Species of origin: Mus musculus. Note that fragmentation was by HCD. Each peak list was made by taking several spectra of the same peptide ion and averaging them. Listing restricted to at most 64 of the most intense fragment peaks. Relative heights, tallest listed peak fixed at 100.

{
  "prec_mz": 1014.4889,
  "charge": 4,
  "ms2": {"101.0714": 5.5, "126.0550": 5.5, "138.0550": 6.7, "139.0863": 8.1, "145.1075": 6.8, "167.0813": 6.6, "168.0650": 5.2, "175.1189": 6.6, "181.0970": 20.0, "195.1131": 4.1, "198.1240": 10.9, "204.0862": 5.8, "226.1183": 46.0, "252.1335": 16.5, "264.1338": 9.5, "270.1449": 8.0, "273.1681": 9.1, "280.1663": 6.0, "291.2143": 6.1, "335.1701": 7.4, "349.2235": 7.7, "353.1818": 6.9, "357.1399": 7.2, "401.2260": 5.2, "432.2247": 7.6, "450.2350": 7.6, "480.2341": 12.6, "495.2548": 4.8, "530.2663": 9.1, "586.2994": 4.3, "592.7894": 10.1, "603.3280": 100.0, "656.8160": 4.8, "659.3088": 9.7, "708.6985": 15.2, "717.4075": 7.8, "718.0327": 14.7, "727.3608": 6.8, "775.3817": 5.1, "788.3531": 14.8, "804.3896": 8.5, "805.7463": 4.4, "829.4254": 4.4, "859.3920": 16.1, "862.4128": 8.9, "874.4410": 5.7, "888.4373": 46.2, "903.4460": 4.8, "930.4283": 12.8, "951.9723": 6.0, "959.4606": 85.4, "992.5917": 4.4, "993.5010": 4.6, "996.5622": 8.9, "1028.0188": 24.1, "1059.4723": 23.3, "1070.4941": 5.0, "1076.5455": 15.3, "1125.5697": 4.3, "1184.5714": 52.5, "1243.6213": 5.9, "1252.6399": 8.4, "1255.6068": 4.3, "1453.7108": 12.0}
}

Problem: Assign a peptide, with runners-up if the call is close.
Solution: [iTRAQ4plex]-QQEEEAAEPRPPTPAPLS[Phospho]PPPSAPTAPQPSGDPLMSR
Confidence: 0.98

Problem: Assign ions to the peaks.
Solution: 603.3280: y5, 959.4606: y9, 1184.5714: y11, 888.4373: b15 2+, 226.1183: internal PQ, 1028.0188: b18-H3PO4 2+, 1059.4723: b8, 252.1335: internal TPA-H2O, 859.3920: b6, 1076.5455: b19-H3PO4 2+, 788.3531: b5, 930.4283: b7, 480.2341: y9 2+, 1453.7108: y14, 198.1240: internal PQ-CO, 592.7894: y11 2+, 659.3088: b4, 530.2663: b3, 273.1681: b1, 862.4128: y8, 804.3896: b13 2+, 1252.6399: b23-H3PO4 2+, 270.1449: internal TPA, 450.2350: internal PPPSA, 357.1399: internal PSGD, 353.1818: internal PPSA, 145.1075: whole tag, 727.3608: y14 2+, 175.1189: y1, 951.9723: y19 2+, 101.0714: imm(Q), 401.2260: b2, 775.3817: y7, 1070.4941: y10-NH3, 495.2548: internal PTAPQ, 656.8160: b10 2+, 903.4460: y18 2+, 993.5010: b17 2+, 586.2994: y5-NH3, 1255.6068: y12, 195.1131: internal PP